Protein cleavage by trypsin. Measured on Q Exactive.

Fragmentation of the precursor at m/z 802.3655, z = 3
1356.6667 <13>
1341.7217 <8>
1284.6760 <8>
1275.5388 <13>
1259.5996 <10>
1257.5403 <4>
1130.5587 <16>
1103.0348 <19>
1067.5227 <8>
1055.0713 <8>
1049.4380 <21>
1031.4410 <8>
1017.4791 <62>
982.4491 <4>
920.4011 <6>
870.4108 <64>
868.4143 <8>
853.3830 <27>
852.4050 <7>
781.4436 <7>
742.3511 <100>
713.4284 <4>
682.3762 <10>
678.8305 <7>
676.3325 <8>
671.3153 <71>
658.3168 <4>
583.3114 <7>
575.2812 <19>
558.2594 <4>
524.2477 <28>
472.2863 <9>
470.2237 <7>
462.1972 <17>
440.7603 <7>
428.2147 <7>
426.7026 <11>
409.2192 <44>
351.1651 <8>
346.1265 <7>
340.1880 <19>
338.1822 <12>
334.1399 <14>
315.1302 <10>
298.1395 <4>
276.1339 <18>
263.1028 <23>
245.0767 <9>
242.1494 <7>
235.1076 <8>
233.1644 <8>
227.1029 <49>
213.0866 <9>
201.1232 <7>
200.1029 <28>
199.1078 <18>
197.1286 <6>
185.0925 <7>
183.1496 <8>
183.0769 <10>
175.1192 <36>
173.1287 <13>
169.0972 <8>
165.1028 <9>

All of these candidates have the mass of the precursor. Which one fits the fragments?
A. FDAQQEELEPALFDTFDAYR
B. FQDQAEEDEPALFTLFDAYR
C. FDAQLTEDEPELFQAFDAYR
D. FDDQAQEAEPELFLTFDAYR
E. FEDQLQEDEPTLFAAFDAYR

The answer is C. How many b and y ions match? 9 for A, 6 for B, 20 for C, 6 for D and 6 for E.

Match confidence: 90%
Annotated peaks:
ion	m/z
y1	175.1192
int(EP-CO)	199.1078
int(AQ)	200.1029
int(EP)	227.1029
a2	235.1076
int(QL)	242.1494
int(ED)	245.0767
b2	263.1028
int(FQ)	276.1339
int(DAQ)	315.1302
b3	334.1399
y2	338.1822
int(PEL)	340.1880
int(TED)	346.1265
y3	409.2192
y7-H2O^2	426.7026
int(DAQL)	428.2147
b4	462.1972
y4	524.2477
b5-NH3	558.2594
b5	575.2812
b6-H2O	658.3168
y5	671.3153
b6	676.3325
y11^2	678.8305
y6	742.3511
y7-H2O	852.4050
y7-NH3	853.3830
y7	870.4108
b8	920.4011
y8	1017.4791
b9-H2O	1031.4410
b9	1049.4380
y9	1130.5587
y10	1259.5996
b11	1275.5388
y11	1356.6667